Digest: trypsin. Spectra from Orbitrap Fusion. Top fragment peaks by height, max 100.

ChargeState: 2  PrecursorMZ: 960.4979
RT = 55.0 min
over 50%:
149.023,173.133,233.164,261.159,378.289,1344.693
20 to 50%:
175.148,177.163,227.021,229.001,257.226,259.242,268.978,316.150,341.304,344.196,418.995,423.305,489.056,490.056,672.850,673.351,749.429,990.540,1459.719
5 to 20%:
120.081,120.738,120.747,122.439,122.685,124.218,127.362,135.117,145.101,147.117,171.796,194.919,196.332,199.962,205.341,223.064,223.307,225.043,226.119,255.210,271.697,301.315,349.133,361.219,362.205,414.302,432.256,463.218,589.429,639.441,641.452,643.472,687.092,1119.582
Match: LFTVDPQEC[+57.0215]TIALASVR
ID confidence: 99%
PTMs: carbamidomethylation on C9
Molecular formula: C84H138N22O27S
Error: -0.5 ppm
Backbone bonds with an ion: 9 of 16
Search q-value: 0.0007
Measured neutral mass: 1918.981 Da
Residues the ladder does not order: L1-F2, C9-L13, S15-R17
Ion assignments: imm(F) at 120.081; a2 at 233.164; b2 at 261.159; TVD internal at 316.150; b3-H2O at 344.196; y3 at 361.219; b3 at 362.205; y4 at 432.256; FTVD internal at 463.218; y12++ at 672.850; b6 at 673.351; y9 at 990.540; y10 at 1119.582; y12 at 1344.693; y13 at 1459.719